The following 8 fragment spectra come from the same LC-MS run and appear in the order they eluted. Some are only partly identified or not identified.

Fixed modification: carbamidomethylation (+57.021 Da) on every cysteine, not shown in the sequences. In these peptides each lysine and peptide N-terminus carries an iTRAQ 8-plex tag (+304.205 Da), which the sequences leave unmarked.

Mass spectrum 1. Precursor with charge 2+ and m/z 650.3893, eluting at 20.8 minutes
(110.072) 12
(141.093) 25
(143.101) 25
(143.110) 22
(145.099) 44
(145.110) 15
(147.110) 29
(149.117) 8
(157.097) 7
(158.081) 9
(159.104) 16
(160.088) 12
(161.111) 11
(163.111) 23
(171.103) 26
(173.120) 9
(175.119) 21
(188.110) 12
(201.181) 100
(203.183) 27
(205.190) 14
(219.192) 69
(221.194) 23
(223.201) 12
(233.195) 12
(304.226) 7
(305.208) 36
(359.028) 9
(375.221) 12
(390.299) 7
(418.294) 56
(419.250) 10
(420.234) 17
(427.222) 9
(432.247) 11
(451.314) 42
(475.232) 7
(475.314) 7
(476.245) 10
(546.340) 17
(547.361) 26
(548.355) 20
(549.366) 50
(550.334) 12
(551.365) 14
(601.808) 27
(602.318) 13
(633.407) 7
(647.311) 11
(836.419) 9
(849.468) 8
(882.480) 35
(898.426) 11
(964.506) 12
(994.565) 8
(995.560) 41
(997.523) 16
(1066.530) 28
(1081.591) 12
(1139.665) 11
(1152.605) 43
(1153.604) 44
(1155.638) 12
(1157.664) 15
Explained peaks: 451.314 is y1, 882.480 is y6, 418.294 is b1, 475.314 is b2, 849.468 is b6, 390.299 is a1
Candidate: IGGSTEK
Confidence: 55%
Runners-up: another sequence or form (confidence 45%)
Measured neutral mass: 1298.764 Da

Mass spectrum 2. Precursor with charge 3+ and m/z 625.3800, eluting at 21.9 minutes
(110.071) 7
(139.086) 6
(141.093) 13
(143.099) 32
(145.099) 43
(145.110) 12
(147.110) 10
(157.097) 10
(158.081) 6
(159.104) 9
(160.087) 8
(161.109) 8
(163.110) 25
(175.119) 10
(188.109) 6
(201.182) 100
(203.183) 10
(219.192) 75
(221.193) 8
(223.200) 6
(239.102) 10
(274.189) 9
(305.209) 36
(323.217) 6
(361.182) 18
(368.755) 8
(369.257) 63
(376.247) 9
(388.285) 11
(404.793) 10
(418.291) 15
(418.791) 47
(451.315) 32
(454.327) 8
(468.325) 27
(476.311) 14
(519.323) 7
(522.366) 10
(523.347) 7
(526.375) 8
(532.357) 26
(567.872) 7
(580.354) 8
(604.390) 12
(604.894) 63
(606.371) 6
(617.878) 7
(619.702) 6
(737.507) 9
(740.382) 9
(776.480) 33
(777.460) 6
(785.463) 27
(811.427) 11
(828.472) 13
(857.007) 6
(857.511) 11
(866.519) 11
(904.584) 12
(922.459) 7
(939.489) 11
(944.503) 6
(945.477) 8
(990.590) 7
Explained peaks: 451.315 is y1, 580.354 is y2, 740.382 is y3, 811.427 is y4, 737.507 is b1, 369.257 is b1++, 418.791 is b2++, 468.325 is b3++, 532.357 is b4++, 567.872 is b5++, 922.459 is y5-NH3, 523.347 is b4-H2O++, 619.702 is parent-NH3+++, 305.209 is whole tag
Candidate: KVVQACEK
Confidence: 99%
Measured neutral mass: 1873.118 Da

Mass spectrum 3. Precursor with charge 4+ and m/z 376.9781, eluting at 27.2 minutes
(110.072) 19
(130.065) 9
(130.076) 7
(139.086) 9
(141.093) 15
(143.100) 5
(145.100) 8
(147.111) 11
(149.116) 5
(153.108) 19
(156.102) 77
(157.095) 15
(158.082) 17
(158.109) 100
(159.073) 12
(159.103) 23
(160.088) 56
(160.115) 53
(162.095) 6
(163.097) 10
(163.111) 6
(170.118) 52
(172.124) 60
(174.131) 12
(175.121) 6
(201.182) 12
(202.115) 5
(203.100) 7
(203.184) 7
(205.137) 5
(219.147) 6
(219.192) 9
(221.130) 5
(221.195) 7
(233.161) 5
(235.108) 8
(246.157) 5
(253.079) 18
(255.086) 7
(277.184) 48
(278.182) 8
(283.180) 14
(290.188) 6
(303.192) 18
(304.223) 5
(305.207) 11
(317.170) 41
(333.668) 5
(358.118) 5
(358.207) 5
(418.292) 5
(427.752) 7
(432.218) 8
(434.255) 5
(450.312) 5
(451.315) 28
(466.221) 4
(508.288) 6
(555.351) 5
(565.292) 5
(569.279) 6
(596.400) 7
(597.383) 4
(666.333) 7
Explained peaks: 451.315 is y1, 418.292 is b1, 555.351 is b2, 278.182 is b2++, 427.752 is b5++, 110.072 is immonium H
Candidate: IHIGEEAK
Confidence: 60%
Runners-up: LHNRDNK (confidence 25%); another sequence or form (confidence 15%)
More than one peptide fits the precursor and some of the fragments.
Measured neutral mass: 1503.883 Da

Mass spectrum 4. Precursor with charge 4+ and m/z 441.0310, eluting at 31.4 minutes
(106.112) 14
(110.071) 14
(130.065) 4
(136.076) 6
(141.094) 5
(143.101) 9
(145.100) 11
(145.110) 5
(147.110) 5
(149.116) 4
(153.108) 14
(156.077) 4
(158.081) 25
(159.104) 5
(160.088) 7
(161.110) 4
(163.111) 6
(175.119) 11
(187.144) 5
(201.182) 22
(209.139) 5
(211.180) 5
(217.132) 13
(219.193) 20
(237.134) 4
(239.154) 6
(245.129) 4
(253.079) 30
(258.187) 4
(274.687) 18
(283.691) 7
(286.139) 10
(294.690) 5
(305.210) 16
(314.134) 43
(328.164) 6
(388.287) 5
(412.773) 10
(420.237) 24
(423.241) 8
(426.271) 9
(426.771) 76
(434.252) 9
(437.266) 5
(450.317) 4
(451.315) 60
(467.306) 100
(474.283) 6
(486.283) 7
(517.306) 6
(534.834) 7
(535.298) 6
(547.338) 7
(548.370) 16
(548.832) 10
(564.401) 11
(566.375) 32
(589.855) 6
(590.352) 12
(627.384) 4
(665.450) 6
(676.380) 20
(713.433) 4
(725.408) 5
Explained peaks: 451.315 is y1, 564.401 is y2, 665.450 is y3, 420.237 is b1, 426.771 is b2++, 548.832 is b4++, 590.352 is b5-H2O++, 305.210 is whole tag
Candidate: DKPFTIK
Confidence: 98%
Measured neutral mass: 1760.095 Da

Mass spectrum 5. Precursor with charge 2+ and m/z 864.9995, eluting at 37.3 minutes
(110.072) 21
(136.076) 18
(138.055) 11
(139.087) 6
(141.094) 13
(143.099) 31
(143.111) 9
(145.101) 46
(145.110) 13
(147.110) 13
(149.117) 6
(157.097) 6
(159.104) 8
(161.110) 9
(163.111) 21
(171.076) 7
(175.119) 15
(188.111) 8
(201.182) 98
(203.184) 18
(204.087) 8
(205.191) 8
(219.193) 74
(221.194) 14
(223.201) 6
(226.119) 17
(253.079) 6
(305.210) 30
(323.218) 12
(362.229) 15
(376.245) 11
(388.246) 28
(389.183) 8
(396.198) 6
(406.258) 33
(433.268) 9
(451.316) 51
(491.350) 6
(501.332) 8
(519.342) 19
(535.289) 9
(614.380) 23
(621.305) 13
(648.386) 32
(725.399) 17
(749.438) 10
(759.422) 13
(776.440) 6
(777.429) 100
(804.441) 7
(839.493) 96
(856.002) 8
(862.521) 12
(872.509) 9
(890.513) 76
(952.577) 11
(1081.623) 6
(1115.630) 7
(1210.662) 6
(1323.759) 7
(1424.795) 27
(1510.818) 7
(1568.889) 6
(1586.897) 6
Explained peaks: 451.316 is y1, 614.380 is y2, 839.493 is y4, 952.577 is y5, 1081.623 is y6, 1210.662 is y7, 1323.759 is y8, 406.258 is b1, 519.342 is b2, 648.386 is b3, 777.429 is b4, 890.513 is b5, 1115.630 is b7, 501.332 is b2-H2O, 759.422 is b4-H2O, 872.509 is b5-H2O, 491.350 is a2, 749.438 is a4, 862.521 is a5, 856.002 is parent-H2O++, 226.119 is int. PQ, 389.183 is int. PQY, 136.076 is immonium Y, 305.210 is whole tag
Candidate: TLEEIPQYK
Confidence: 99%
Measured neutral mass: 1727.984 Da

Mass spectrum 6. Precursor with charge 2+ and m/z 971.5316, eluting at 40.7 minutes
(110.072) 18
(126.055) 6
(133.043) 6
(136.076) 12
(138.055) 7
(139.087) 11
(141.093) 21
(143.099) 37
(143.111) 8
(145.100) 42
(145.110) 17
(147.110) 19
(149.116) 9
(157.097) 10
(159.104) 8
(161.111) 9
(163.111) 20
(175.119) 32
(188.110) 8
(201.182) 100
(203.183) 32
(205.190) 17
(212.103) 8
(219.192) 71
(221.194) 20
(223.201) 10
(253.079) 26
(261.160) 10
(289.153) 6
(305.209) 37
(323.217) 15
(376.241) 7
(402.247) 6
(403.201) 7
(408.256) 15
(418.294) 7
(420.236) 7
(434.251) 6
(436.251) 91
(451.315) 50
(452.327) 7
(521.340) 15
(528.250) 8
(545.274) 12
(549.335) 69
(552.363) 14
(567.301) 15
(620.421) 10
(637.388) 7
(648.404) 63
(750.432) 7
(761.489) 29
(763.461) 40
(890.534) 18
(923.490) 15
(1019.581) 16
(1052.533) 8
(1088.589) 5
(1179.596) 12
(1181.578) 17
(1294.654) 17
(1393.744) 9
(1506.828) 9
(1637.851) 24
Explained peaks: 451.315 is y1, 552.363 is y2, 763.461 is y4, 923.490 is y5, 1052.533 is y6, 1181.578 is y7, 1294.654 is y8, 1393.744 is y9, 1506.828 is y10, 436.251 is b1, 549.335 is b2, 648.404 is b3, 761.489 is b4, 890.534 is b5, 1019.581 is b6, 1179.596 is b7, 408.256 is a1, 521.340 is a2, 620.421 is a3, 133.043 is immonium C(cam)
Candidate: MLVIEECPNTK
Confidence: 99%
Measured neutral mass: 1941.049 Da

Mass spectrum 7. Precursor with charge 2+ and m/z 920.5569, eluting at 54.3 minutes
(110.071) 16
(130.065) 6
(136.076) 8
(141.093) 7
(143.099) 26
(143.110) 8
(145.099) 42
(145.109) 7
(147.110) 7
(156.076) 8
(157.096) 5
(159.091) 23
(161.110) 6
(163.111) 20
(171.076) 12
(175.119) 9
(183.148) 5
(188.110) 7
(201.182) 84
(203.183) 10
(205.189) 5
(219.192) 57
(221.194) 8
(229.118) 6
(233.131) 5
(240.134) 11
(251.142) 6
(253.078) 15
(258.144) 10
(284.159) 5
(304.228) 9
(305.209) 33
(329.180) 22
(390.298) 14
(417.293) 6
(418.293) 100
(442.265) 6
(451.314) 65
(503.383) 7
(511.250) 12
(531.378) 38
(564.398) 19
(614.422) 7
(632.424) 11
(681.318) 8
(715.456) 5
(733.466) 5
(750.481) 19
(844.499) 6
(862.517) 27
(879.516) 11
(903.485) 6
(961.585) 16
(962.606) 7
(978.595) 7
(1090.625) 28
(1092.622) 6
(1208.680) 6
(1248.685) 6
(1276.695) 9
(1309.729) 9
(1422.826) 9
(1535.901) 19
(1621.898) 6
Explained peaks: 451.314 is y1, 564.398 is y2, 750.481 is y3, 879.516 is y4, 978.595 is y5, 1208.680 is y7, 1309.729 is y8, 1422.826 is y9, 418.293 is b1, 531.378 is b2, 632.424 is b3, 733.466 is b4, 862.517 is b5, 961.585 is b6, 1090.625 is b7, 1276.695 is b8, 614.422 is b3-H2O, 715.456 is b4-H2O, 844.499 is b5-H2O, 390.298 is a1, 503.383 is a2, 229.118 is int. EV, 159.091 is immonium W, 305.209 is whole tag
Candidate: LLTTEVEWLK
Confidence: 99%
Measured neutral mass: 1839.099 Da

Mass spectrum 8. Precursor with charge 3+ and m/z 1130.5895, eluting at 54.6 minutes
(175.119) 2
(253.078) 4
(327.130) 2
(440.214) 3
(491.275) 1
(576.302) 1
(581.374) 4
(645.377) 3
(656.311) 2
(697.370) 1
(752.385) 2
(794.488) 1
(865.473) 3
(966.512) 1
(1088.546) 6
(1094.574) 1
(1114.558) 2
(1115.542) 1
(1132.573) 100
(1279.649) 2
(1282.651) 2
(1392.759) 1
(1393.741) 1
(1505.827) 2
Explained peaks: 175.119 is y1, 645.377 is y5, 491.275 is b2, 752.385 is b4, 865.473 is b5, 966.512 is b6, 1094.574 is b7, 1279.649 is b9, 1392.759 is b10, 1505.827 is b11, 581.374 is y5-CH4SO, 794.488 is y8-CH4SO, 1282.651 is y13-CH4SO
Candidate: ADNFLTQGQLLPDNLVGACAEGGVPIIM[+15.9949]R
Confidence: 90%
Measured neutral mass: 3388.747 Da

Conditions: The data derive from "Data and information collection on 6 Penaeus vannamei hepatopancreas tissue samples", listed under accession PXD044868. Biological source: Penaeus vannamei. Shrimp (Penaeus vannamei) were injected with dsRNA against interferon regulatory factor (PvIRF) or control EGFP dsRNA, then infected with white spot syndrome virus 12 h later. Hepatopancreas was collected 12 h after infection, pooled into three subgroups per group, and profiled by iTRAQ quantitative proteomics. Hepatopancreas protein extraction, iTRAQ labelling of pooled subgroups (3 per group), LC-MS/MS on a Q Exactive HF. The sample: material: hepatopancreas; treatment: white spot syndrome virus infection; time: 12 h post infection. Protein digestion was performed with trypsin. The spectra were recorded on Q Exactive HF.